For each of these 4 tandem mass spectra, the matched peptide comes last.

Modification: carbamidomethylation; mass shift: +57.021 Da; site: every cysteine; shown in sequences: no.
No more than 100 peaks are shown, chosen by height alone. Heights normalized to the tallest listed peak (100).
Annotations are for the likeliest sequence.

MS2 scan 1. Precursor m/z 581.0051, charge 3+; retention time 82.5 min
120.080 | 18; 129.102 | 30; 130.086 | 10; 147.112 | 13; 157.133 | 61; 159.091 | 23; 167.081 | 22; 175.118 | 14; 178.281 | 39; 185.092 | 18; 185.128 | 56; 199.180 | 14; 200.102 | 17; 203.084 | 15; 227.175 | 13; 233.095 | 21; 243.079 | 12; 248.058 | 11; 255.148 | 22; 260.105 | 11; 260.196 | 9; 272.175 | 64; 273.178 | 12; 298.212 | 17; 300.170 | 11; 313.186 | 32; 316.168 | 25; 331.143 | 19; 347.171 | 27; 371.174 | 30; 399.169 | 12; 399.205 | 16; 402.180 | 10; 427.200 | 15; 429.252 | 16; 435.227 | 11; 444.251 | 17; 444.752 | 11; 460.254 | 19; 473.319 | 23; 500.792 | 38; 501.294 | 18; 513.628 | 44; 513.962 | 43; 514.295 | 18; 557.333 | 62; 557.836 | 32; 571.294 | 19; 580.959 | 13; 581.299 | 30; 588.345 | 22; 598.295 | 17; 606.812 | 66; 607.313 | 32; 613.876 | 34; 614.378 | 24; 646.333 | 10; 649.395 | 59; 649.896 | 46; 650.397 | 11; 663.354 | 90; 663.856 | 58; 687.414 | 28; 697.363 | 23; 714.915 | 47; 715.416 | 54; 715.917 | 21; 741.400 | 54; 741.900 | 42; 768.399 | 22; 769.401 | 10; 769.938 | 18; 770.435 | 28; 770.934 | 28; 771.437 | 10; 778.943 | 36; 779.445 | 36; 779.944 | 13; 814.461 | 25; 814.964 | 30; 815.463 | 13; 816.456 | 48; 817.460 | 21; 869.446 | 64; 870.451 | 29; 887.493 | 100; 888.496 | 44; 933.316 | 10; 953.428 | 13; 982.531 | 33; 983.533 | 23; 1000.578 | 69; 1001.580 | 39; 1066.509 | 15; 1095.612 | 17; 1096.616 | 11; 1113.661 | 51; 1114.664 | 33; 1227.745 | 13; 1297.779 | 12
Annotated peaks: 157.133 is a2; 175.118 is y1; 185.128 is b2; 199.180 is int IL-CO; 200.102 is int AQ; 203.084 is int MA; 227.175 is int IL; 260.105 is int QM; 298.212 is int AIL; 313.186 is b3; 316.168 is int MAI; 331.143 is int AQM; 402.180 is int AQMA; 427.200 is b4-NH3; 429.252 is int MAIL; 444.251 is y8++; 444.752 is y8++ iso1; 473.319 is y4; 500.792 is y9++; 501.294 is y9++ iso1; 557.333 is y10++; 557.836 is y10++ iso1; 588.345 is y5; 613.876 is y11++; 614.378 is y11++ iso1; 649.395 is y12++; 649.896 is y12++ iso1; 650.397 is y12++ iso2; 687.414 is y6; 714.915 is y13++; 715.416 is y13++ iso1; 715.917 is y13++ iso2; 769.938 is y14-H2O++; 770.435 is y14-NH3++; 770.934 is y14-NH3++ iso1; 771.437 is y14-NH3++ iso2; 778.943 is y14++; 779.445 is y14++ iso1; 779.944 is y14++ iso2; 814.461 is y15++; 814.964 is y15++ iso1; 815.463 is y15++ iso2; 816.456 is y7; 817.460 is y7 iso1; 887.493 is y8; 888.496 is y8 iso1; 1000.578 is y9; 1001.580 is y9 iso1; 1113.661 is y10; 1114.664 is y10 iso1; 1297.779 is y12
Possible identities:
1. LAQMAILLAEVDKVAR (prob. 0.99)

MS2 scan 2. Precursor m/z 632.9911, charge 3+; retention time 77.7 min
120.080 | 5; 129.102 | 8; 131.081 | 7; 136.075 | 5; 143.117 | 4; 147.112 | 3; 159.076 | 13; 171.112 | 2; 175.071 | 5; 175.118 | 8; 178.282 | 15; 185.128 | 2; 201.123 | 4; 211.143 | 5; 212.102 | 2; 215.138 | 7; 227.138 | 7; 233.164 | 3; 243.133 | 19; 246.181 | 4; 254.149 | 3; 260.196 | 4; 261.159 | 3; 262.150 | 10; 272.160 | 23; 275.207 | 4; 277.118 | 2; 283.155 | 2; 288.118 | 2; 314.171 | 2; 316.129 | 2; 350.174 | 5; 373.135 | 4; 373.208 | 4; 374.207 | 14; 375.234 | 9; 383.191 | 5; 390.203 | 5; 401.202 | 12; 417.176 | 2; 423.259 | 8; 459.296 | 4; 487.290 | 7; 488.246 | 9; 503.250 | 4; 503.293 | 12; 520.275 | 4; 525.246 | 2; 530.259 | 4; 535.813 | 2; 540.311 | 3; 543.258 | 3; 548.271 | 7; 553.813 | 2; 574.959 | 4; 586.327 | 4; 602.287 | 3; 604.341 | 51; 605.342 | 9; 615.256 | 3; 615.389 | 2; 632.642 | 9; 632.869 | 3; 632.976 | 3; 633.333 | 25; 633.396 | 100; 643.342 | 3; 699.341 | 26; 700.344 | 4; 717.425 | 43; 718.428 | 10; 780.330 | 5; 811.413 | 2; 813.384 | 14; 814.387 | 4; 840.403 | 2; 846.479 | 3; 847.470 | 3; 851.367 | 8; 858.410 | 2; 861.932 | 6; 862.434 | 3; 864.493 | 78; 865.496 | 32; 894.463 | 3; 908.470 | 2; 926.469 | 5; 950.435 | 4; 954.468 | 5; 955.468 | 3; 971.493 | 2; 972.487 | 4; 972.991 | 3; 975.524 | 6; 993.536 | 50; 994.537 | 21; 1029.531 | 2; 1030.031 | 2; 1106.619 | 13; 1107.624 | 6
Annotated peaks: 143.117 is a2; 171.112 is b2; 175.118 is y1; 350.174 is y6++; 488.246 is y4; 520.275 is y9++; 540.311 is b5; 602.287 is y5; 699.341 is y6; 700.344 is y6 iso1; 813.384 is y7; 814.387 is y7 iso1; 840.403 is b8-H2O; 858.410 is b8; 926.469 is y8; 954.468 is b9-NH3; 955.468 is b9-NH3 iso1; 971.493 is b9
Possible identities:
1. GLQQLASCLLNPNPSER (prob. 0.90)

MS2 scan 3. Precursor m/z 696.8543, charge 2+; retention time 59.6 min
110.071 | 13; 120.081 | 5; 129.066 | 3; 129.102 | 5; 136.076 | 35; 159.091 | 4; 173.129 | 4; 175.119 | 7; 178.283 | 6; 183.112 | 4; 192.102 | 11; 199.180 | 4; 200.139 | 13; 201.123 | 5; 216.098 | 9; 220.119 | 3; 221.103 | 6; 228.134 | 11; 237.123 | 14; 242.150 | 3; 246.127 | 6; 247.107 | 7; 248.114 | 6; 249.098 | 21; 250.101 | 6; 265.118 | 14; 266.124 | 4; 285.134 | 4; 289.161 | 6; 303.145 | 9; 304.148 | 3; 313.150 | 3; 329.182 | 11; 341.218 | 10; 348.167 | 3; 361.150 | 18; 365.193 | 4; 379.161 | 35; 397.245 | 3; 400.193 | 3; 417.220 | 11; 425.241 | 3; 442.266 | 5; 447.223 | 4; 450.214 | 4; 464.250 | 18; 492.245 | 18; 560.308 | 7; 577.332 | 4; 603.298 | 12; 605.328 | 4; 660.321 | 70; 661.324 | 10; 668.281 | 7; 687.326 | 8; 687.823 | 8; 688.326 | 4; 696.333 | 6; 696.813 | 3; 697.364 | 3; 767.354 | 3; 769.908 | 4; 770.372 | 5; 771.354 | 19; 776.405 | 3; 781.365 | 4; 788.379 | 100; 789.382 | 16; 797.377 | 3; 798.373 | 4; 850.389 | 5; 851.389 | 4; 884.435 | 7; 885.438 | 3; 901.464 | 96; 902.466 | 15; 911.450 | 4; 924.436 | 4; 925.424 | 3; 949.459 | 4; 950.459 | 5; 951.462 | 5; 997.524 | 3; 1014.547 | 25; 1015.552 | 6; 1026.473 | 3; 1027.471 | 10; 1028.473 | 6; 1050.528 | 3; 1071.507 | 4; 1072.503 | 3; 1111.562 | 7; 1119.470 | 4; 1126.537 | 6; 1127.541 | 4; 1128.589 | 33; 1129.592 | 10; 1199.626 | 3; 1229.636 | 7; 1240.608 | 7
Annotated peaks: 136.076 is imm Y; 159.091 is imm W; 175.119 is y1; 200.139 is int NL-CO; 216.098 is int TN; 228.134 is int NL; 237.123 is a2; 242.150 is int LQ; 247.107 is b2-H2O; 265.118 is b2; 266.124 is b2 iso1; 289.161 is y2; 329.182 is int TNL; 341.218 is int NLL; 361.150 is b3-H2O; 379.161 is b3; 400.193 is y3-NH3; 417.220 is y3; 442.266 is int TNLL; 464.250 is a4; 492.245 is b4; 577.332 is a5; 603.298 is y4; 605.328 is b5; 660.321 is y5; 661.324 is y5 iso1; 771.354 is y6-NH3; 788.379 is y6; 789.382 is y6 iso1; 884.435 is y7-NH3; 885.438 is y7-NH3 iso1; 901.464 is y7; 902.466 is y7 iso1; 997.524 is y8-NH3; 1014.547 is y8; 1015.552 is y8 iso1; 1111.562 is y9-NH3; 1128.589 is y9; 1129.592 is y9 iso1; 1229.636 is y10
Possible identities:
1. YTNLLQGWQNR (prob. 0.99)

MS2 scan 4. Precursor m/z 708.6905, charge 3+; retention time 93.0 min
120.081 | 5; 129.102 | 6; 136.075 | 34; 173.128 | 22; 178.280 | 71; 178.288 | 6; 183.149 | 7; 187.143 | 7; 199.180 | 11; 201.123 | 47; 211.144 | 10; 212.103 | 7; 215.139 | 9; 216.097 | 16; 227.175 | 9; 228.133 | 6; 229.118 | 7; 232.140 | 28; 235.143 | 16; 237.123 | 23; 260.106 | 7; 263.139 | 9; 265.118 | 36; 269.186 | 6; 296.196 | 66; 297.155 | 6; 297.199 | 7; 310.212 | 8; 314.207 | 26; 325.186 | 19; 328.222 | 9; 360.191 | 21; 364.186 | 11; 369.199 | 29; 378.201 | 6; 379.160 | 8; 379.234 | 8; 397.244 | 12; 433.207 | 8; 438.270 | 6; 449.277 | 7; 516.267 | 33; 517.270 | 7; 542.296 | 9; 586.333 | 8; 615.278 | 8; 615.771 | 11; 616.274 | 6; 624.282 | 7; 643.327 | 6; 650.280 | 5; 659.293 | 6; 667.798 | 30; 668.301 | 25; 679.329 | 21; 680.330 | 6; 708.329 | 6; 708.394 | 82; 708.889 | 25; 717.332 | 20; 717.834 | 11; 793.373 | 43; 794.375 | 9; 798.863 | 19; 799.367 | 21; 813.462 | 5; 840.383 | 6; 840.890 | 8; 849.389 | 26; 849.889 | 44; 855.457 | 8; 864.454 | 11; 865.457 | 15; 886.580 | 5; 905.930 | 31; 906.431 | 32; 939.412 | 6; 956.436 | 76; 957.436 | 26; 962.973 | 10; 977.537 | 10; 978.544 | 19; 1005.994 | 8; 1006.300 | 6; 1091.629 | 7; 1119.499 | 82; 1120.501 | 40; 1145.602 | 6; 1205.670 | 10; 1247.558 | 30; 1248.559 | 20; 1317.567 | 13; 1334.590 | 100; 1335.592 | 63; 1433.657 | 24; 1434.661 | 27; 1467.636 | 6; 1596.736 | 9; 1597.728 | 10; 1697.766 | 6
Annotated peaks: 120.081 is imm F; 136.075 is imm Y; 173.128 is a2; 187.143 is int LT-CO; 199.180 is int IL-CO; 201.123 is b2; 215.139 is int LT; 216.097 is int SQ; 227.175 is int IL; 232.140 is y2; 235.143 is int YV-CO; 237.123 is int TY-CO; 263.139 is int YV; 265.118 is int TY; 296.196 is b3-H2O; 297.199 is b3-H2O iso1; 310.212 is int ILT-H2O; 314.207 is b3; 328.222 is int ILT; 360.191 is int LTY-H2O; 364.186 is int TYV; 369.199 is y3; 378.201 is int LTY; 379.160 is int SQY; 516.267 is y4; 517.270 is y4 iso1; 615.771 is y9-NH3++; 616.274 is y9-NH3++ iso1; 624.282 is y9++; 667.798 is y10++; 668.301 is y10++ iso1; 679.329 is y5; 680.330 is y5 iso1; 717.332 is y11++; 717.834 is y11++ iso1; 793.373 is y6; 794.375 is y6 iso1; 798.863 is y12++; 799.367 is y12++ iso1; 840.383 is y13-H2O++; 840.890 is y13-H2O++ iso1; 849.389 is y13++; 849.889 is y13++ iso1; 905.930 is y14++; 906.431 is y14++ iso1; 939.412 is y7-NH3; 956.436 is y7; 957.436 is y7 iso1; 1005.994 is y16++; 1119.499 is y8; 1120.501 is y8 iso1; 1247.558 is y9; 1248.559 is y9 iso1; 1317.567 is y10-NH3; 1334.590 is y10; 1335.592 is y10 iso1; 1433.657 is y11; 1434.661 is y11 iso1; 1697.766 is y13
Possible identities:
1. LSILTYVSQYYNYFHGR (prob. 0.99)

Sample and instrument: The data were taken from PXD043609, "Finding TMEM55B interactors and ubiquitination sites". Sampled organism(s): Homo sapiens. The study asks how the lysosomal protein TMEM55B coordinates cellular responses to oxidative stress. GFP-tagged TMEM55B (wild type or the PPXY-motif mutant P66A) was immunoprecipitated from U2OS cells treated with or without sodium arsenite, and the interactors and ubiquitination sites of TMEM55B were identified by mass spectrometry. Proteins were proteolysed with trypsin. Acquisition details: instrument Orbitrap Fusion Lumos, fragmentation HCD.